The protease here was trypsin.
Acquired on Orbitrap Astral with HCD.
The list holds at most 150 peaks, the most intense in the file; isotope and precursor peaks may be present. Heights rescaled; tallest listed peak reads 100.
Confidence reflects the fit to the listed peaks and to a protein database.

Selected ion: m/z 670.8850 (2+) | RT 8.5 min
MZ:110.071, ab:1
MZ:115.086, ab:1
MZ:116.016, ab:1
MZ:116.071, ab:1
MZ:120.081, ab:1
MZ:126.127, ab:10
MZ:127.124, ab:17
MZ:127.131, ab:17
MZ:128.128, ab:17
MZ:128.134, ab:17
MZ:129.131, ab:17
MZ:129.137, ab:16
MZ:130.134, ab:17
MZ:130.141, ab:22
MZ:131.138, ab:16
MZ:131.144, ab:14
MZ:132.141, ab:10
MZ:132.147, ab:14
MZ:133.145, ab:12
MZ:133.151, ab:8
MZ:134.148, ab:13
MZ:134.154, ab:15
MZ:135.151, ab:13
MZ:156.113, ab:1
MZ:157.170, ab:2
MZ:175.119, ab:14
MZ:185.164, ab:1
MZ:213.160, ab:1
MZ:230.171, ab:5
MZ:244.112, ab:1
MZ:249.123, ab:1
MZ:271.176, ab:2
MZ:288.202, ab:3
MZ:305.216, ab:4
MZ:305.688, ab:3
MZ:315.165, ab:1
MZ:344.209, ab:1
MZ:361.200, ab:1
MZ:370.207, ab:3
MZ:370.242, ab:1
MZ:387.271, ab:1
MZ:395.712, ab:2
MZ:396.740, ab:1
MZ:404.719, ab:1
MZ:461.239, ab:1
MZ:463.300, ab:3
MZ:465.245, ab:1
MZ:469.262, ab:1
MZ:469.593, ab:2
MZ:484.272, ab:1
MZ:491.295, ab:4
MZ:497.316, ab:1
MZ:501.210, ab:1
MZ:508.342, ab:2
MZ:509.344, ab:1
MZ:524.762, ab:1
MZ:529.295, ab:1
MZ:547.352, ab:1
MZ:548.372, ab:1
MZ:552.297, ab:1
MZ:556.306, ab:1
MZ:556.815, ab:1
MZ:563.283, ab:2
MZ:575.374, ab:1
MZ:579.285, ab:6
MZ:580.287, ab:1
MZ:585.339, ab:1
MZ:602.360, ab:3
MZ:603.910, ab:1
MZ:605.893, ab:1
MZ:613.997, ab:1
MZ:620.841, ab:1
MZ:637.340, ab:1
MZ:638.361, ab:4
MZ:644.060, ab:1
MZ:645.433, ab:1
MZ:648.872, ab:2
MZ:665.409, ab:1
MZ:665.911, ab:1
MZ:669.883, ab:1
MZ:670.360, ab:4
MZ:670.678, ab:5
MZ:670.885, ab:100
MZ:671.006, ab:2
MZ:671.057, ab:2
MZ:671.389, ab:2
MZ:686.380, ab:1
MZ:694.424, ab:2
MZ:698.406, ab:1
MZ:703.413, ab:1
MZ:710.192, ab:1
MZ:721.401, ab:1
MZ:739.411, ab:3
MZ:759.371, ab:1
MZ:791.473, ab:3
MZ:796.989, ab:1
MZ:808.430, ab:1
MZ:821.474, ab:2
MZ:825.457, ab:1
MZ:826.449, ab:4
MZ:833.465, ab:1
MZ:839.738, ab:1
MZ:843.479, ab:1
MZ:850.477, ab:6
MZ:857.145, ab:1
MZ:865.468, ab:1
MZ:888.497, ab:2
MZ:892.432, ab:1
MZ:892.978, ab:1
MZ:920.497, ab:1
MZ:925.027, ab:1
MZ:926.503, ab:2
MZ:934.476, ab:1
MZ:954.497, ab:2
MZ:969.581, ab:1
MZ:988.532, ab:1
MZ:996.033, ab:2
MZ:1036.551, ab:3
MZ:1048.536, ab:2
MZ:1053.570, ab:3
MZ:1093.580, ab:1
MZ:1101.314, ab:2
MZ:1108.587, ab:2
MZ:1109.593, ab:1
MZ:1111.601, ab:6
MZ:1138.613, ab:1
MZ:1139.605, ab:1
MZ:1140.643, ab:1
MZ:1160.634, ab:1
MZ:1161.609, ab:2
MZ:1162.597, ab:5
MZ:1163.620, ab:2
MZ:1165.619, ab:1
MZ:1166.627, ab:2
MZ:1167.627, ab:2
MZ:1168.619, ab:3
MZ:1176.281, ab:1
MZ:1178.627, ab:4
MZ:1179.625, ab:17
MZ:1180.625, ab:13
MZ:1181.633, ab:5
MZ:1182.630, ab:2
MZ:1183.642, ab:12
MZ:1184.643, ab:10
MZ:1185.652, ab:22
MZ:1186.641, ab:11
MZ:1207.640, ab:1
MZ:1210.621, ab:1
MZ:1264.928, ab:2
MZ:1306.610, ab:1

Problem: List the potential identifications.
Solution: {"[TMTpro]-WFTSQVIR": 0.99}

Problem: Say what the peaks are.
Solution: imm(F) 120.081, reporter 126.127, reporter 127.124, reporter 127.131, reporter 128.128, reporter 128.134, reporter 129.131, reporter 129.137, reporter 130.134, reporter 130.141, reporter 131.138, reporter 131.144, reporter 132.141, reporter 132.147, reporter 133.145, reporter 133.151, reporter 134.148, reporter 134.154, reporter 135.151, y1 175.119, y2-NH3 271.176, y2 288.202, tag ion 305.216, internal SQV 315.165, y3-NH3 370.242, y3 387.271, a1 463.300, b1 491.295, y4-H2O 497.316, y5-NH3 585.339, y5 602.360, b2 638.361, precursor++ 670.885, precursor++ iso1 671.389, y6-NH3 686.380, y6 703.413, b3-H2O 721.401, b3 739.411, b4-H2O 808.430, b4 826.449, y7 850.477, a5 926.503, b5 954.497, b6-NH3 1036.551, b6 1053.570

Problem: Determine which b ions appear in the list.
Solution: b1, b2, b3, b4, b5 and b6.

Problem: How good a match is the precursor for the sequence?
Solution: Using the theoretical m/z of 670.8859, one obtains an error of -1.4 ppm.

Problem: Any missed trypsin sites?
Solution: No, none.

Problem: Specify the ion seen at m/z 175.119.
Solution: m/z 175.119 is identified as y1, representing the last residue (R), charge 1+.